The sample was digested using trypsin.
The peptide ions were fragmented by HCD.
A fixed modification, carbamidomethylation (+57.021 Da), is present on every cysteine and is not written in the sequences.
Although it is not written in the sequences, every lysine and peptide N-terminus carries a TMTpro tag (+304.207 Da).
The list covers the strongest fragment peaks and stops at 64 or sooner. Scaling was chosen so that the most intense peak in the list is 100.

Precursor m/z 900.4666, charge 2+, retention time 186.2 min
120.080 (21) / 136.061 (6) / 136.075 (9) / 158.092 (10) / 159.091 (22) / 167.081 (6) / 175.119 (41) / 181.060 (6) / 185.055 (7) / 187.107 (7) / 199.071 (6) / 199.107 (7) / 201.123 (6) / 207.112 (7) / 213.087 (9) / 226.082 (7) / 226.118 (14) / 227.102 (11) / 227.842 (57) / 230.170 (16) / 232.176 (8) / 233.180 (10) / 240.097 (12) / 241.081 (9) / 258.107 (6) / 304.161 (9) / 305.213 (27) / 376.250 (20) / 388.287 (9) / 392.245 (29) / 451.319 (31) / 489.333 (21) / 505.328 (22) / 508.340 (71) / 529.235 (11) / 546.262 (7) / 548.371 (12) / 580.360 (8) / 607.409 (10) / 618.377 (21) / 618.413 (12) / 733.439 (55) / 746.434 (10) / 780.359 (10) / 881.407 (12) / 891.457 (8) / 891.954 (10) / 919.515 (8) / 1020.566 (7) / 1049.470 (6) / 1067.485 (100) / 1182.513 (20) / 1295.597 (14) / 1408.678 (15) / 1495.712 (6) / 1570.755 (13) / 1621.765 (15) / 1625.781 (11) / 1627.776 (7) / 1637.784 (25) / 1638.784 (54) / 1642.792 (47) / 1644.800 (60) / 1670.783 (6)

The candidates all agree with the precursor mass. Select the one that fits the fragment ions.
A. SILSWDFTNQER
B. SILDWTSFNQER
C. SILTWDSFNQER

It is B, SILDWTSFNQER. For the b and y ions, the match counts are 10 for A, 15 for B and 12 for C.

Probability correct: 99%
Fragment annotation: y(1) = 175.119; y(2) = 304.161; y(4) = 546.262; y(6) = 780.359; y(7) = 881.407; y(8) = 1067.485; y(9) = 1182.513; y(10) = 1295.597; y(11) = 1408.678; b(1) = 392.245; b(2) = 505.328; b(3) = 618.413; b(4) = 733.439; b(5) = 919.515; b(6) = 1020.566; y(1)-NH3 = 158.092; y(4)-NH3 = 529.235; y(8)-H2O = 1049.470; precursor-H2O^2+ = 891.457; precursor-NH3^2+ = 891.954; immonium F = 120.080; immonium W = 159.091; intact tag = 305.213